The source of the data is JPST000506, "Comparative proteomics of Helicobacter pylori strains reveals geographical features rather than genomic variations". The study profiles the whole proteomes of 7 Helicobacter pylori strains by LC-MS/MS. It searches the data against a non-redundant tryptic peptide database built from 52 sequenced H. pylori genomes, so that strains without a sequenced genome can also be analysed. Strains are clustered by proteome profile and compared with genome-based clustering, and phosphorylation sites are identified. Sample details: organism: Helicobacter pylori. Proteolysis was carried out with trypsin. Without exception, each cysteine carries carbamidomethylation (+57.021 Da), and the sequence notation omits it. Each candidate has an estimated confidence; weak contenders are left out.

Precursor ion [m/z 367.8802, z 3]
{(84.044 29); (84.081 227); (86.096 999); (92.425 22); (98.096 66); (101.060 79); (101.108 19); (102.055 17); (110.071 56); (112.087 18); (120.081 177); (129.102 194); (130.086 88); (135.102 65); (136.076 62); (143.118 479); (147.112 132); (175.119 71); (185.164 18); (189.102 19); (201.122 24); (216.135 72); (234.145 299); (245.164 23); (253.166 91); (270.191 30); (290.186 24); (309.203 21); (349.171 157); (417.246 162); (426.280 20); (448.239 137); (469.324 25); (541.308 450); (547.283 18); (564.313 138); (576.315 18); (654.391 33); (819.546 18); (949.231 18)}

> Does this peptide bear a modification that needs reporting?
No.

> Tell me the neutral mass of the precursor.
1100.619 Da, where the mass equals 3 times (m/z − 1.00728).

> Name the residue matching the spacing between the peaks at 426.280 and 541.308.
The observed gap, 115.028, agrees with the residue mass of aspartate (D), 115.027.

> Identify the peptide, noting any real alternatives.
IRVGDIVDSK - 99%

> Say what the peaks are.
84.081 is imm. K-NH3 | 86.096 is imm. L/I | 101.108 is imm. K | 112.087 is imm. R-NH3 | 129.102 is y1-H2O | 130.086 is y1-NH3 | 147.112 is y1 | 216.135 is y2-H2O | 234.145 is y2 | 253.166 is b2-NH3 | 270.191 is b2 | 349.171 is y3 | 426.280 is b4 | 448.239 is y4 | 541.308 is b5 | 654.391 is b6

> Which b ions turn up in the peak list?
b2, b4, b5 and b6.